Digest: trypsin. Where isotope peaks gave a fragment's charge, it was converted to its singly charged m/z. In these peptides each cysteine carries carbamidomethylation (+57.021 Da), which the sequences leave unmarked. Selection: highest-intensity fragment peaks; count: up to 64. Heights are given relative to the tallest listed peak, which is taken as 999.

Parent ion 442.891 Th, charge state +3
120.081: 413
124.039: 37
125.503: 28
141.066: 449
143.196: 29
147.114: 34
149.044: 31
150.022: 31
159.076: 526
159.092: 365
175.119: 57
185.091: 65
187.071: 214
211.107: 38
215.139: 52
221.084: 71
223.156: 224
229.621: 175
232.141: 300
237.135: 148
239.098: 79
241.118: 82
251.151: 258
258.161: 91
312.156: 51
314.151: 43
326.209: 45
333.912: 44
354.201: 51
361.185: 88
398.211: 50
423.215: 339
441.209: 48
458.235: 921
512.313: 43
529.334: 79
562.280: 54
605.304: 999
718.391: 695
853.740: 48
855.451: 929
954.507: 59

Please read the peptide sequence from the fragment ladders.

The 3+ precursor at m/z 442.891 corresponds to a neutral mass of 1325.651 Da.

y ladder, read from the C-terminal end, beginning with water plus a proton (19.018):
y1 175.119: +156.101 = R
y2 232.141: +57.022 = G
y3 361.185: +129.044 = E
y4 458.235: +97.050 = P
y5 605.304: +147.069 = F
y6 718.391: +113.087 = L/I
y7 855.451: +137.060 = H
y8 954.507: +99.056 = V
Whole peptide (MH+) minus the last y ion: 372.15 = maybe W + W

Combined: <gap 372.15>VHLFPEGR. These steps give only the mass of each gap. L is written for L/I.

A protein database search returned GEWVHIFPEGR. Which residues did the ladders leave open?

Gap 372.15 -> GEW (372.143)
Its calculated mass is 1325.652 Da, and the precursor gives 1325.651.

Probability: 99%
Peaks accounted for:
- y1, 175.119
- y2, 232.141
- y3, 361.185
- y4, 458.235
- y4²⁺, 229.621
- y5, 605.304
- y6, 718.391
- y7, 855.451
- y8, 954.507
- b2, 187.071
- y4-NH3, 441.209
- y9-NH3²⁺, 562.280
- a2, 159.076
- internal-HI-CO, 223.156
- internal-VH, 237.135
- internal-HI, 251.151
- internal-WVH, 423.215
- Imm-F, 120.081
- Imm-W, 159.092